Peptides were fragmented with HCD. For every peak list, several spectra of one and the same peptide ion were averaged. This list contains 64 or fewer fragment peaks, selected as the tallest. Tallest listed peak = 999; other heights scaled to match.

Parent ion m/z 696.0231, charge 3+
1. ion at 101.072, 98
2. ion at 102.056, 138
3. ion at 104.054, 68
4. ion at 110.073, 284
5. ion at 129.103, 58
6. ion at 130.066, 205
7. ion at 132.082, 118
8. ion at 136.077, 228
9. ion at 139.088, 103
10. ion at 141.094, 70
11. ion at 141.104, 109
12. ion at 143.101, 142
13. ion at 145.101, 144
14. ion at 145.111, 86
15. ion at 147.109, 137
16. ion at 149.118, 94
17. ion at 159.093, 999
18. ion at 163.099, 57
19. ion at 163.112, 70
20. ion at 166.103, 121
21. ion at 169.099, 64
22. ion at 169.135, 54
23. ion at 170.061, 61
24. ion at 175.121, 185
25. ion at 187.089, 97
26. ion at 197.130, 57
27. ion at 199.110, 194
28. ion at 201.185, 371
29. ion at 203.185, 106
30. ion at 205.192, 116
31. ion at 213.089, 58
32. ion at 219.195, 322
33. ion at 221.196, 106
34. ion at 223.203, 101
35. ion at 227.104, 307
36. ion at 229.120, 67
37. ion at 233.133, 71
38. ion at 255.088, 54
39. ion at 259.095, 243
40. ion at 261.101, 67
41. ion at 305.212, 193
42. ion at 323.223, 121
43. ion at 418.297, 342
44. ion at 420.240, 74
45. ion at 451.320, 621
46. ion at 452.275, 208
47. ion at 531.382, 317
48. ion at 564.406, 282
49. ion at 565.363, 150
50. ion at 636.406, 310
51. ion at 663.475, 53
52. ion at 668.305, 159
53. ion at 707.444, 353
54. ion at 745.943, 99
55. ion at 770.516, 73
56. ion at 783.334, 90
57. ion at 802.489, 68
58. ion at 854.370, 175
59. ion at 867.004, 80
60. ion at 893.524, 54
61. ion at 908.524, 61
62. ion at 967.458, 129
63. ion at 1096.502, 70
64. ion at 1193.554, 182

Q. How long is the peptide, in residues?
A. The peptide has 15 residues.

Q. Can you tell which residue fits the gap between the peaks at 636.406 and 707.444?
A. Gap: 71.038 | Match: alanine (A) | Residue mass: 71.037

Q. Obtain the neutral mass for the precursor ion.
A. By the relation M = (m/z − 1.00728) × 3, M is 2085.047 Da.

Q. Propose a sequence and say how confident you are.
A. [+304.2054]-FLAAWPEIADNYSER
Probability: 0.99
Alternative assignments: nothing close

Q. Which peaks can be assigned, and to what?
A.
mz,ion
102.056,imm. E
136.077,imm. Y
159.093,imm. W
175.121,y1
305.212,tag ion
565.363,b2
636.406,b3
668.305,y5
707.444,b4
783.334,y6
854.370,y7
893.524,b5
967.458,y8
1096.502,y9
1193.554,y10

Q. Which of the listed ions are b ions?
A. b2, b3, b4 and b5.